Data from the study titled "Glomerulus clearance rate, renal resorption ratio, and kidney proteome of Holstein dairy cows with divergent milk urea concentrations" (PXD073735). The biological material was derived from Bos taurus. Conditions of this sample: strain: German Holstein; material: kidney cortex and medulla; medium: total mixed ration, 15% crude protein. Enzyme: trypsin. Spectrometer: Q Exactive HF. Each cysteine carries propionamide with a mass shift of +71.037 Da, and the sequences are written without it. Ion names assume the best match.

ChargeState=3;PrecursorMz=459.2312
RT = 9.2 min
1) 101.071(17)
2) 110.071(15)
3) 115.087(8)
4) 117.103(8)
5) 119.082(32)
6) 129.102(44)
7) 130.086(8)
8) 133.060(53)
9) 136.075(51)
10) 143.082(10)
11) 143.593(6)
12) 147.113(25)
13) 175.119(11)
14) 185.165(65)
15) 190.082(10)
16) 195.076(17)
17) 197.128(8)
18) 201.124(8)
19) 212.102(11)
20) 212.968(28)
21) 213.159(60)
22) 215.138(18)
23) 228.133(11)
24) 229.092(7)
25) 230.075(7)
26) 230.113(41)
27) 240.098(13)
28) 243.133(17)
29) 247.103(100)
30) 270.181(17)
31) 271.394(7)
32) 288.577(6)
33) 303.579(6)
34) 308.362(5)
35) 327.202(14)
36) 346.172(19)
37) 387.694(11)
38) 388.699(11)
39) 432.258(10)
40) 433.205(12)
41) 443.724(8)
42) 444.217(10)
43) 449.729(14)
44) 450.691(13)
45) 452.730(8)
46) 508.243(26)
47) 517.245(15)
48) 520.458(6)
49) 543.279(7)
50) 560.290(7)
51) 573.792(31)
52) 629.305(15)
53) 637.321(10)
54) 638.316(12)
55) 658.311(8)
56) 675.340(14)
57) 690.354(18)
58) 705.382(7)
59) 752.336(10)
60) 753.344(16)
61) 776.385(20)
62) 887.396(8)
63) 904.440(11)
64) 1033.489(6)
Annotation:
y1: 147.11
y3: 432.26
y5: 675.34
y6: 776.39
y6++: 388.70
y7: 904.44
y7++: 452.73
y8: 1033.49
y8++: 517.25
y9++: 573.79
b2: 230.11
y1-H2O: 129.10
y1-NH3: 130.09
y4-H2O: 543.28
y5-NH3: 658.31
y7-H2O++: 443.72
y7-NH3++: 444.22
y8-H2O++: 508.24
y10-NH3++: 629.31
b2-H2O: 212.10
Imm-Q: 101.07
Best candidate: TQIEQTNEERK (0.99)
PTMs: none | Elemental formula: C55H94N18O23 | Precursor error: -1.6 ppm | Intensity explained: 31% | Bond coverage: 7 of 10 | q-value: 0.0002 | Measured neutral mass: 1374.672 Da | Stretches of unproven order: T1-Q2, N7-E8, E9-R10